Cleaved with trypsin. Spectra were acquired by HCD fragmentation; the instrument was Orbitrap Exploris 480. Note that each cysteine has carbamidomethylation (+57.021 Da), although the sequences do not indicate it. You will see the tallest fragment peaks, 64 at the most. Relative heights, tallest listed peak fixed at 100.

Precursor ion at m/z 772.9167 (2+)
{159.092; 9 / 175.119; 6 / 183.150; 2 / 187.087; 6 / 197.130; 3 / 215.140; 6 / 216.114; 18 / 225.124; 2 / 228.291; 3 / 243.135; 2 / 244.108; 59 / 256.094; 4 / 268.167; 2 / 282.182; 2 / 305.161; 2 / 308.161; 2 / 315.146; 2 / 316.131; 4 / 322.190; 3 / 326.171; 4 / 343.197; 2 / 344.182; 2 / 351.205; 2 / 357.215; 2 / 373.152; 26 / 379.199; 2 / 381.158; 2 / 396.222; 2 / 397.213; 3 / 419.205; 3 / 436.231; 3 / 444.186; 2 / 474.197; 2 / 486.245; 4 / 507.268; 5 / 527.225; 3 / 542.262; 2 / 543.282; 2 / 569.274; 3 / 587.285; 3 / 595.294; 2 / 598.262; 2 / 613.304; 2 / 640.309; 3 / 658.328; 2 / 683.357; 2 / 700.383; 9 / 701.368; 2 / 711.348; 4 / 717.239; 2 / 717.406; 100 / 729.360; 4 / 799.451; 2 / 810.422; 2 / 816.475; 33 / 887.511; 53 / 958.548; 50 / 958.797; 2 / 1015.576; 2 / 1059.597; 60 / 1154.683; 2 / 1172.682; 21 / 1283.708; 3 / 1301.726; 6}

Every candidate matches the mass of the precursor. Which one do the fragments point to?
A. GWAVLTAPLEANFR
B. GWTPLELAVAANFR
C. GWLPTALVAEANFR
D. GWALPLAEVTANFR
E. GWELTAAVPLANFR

E: GWELTAAVPLANFR. b and y ions matched: 7 for A, 6 for B, 6 for C, 7 for D and 15 for E.

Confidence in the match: confident
Fragment ions: 159.092 -> imm(W) | 175.119 -> y1 | 197.130 -> internal VP | 215.140 -> internal LT | 216.114 -> a2 | 225.124 -> internal EL-H2O | 243.135 -> internal EL | 244.108 -> b2 | 268.167 -> internal AVP | 282.182 -> internal PLA | 305.161 -> y2-NH3 | 316.131 -> internal WE | 322.190 -> y2 | 326.171 -> internal ELT-H2O | 343.197 -> internal TAAV | 344.182 -> internal ELT | 357.215 -> internal LTAA | 373.152 -> b3 | 396.222 -> internal PLAN | 419.205 -> y3-NH3 | 436.231 -> y3 | 507.268 -> y4 | 569.274 -> b5-H2O | 587.285 -> b5 | 640.309 -> b6-H2O | 700.383 -> y6-NH3 | 701.368 -> a7 | 711.348 -> b7-H2O | 717.406 -> y6 | 729.360 -> b7 | 799.451 -> y7-NH3 | 810.422 -> b8-H2O | 816.475 -> y7 | 887.511 -> y8 | 958.548 -> y9 | 1059.597 -> y10 | 1172.682 -> y11 | 1283.708 -> y12-H2O | 1301.726 -> y12